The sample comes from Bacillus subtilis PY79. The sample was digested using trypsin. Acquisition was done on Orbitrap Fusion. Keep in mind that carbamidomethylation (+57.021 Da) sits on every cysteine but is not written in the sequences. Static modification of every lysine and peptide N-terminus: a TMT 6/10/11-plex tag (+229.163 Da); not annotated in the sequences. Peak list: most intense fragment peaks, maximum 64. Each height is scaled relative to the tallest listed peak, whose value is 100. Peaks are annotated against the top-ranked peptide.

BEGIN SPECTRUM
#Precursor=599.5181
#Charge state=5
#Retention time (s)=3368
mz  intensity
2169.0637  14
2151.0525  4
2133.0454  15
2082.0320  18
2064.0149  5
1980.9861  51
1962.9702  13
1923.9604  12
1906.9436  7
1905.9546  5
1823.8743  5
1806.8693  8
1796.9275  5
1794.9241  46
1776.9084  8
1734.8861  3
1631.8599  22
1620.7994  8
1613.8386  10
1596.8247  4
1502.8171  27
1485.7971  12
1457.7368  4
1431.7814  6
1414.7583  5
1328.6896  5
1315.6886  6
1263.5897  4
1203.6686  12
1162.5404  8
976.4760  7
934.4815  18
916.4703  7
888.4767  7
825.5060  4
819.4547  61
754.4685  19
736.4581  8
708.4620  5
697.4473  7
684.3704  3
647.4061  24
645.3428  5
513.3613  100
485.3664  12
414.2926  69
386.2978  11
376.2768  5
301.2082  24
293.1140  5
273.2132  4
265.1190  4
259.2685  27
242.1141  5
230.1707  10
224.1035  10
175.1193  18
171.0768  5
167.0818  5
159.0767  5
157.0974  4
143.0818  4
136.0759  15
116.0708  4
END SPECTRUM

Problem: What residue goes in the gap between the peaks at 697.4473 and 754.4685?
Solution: Gap 57.0212: glycine (G), residue mass 57.0215.

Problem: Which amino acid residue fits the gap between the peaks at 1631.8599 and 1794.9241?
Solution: Observed difference: 163.0642. Matching residue: tyrosine (Y). Residue mass: 163.0633.

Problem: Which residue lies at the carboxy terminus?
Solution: R, that is, arginine.

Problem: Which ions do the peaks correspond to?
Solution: y1 +R 175.1193, y3 +KD 647.4061, y5 +GD 819.4547, y6 +D 934.4815, y8 +LR 1203.6686, y10 +VE 1431.7814, y11 +A 1502.8171, y12 +E 1631.8599, y13 +Y 1794.9241, y14 +E 1923.9604, y15 +G 1980.9861, y16 +T 2082.0320, y17 +S 2169.0637, b1 +A 301.2082, b2 +L 414.2926, b3 +V 513.3613, b5 +PS 697.4473, b6 +G 754.4685, b7 +A 825.5060, y6-H2O 916.4703, y9-NH3 1315.6886, y10-NH3 1414.7583, y11-NH3 1485.7971, y12-H2O 1613.8386, y13-H2O 1776.9084, y14-H2O 1905.9546, y14-NH3 1906.9436, y15-H2O 1962.9702, y16-H2O 2064.0149, y17-H2O 2151.0525, b6-H2O 736.4581, a1 273.2132, a2 386.2978, a3 485.3664, internal AS 159.0767, internal PSG-H2O 224.1035, internal PSG 242.1141, internal EY-CO 265.1190, internal EY 293.1140, internal DGDK 645.3428, imm(Y) 136.0759, whole tag 230.1707

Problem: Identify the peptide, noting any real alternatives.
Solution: ALVPSGASTGEYEAVELRDGDKDR (secure, 99%)

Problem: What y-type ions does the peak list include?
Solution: y1, y3, y5, y6, y8, y10, y11, y12, y13, y14, y15, y16 and y17.

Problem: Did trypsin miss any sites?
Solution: 2: after R18 and K22.

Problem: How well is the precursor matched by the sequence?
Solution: Error in ppm: +1.1 (calculated m/z 599.5174).

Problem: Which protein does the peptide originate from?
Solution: Enolase (eno, P37869), residues 35 to 58.